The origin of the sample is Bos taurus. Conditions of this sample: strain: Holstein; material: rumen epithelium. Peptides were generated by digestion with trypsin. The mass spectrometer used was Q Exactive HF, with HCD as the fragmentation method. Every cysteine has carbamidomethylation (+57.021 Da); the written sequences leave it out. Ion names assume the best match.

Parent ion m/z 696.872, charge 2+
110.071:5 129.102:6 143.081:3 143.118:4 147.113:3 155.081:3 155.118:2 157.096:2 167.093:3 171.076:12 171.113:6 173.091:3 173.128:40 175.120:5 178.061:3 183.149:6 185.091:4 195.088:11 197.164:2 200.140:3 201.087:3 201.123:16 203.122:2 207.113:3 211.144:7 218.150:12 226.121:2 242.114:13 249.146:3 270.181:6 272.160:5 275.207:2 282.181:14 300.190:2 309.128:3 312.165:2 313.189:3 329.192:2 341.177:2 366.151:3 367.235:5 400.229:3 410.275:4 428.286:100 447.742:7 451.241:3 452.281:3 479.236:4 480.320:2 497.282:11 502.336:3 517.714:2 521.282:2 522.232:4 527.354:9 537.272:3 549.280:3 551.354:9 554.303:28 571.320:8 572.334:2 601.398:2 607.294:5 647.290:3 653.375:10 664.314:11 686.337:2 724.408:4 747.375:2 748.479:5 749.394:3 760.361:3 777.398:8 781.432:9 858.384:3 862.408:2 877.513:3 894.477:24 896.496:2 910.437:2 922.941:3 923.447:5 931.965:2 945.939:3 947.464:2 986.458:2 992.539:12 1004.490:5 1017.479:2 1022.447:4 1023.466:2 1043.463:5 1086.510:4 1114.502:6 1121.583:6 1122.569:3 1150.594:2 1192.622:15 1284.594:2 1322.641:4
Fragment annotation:
a2	173.128
b2	201.123
y10	1192.622
y8	992.539
y1-H2O	129.102
y9	1121.583
b3	272.160
y6	748.479
y7	877.513
y4	502.336
y1	147.113
y5	601.398
y2	275.207
Suggested sequence: TVAEN[+0.9840]EFVNLKK
Probability: 0.98
Other candidates: none found
Mods: deamidation on N5
Theoretical neutral mass: 1391.7296 Da
Backbone bonds with an ion: 9 of 11
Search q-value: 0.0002
Order taken from the database: T1-V2, N9-L10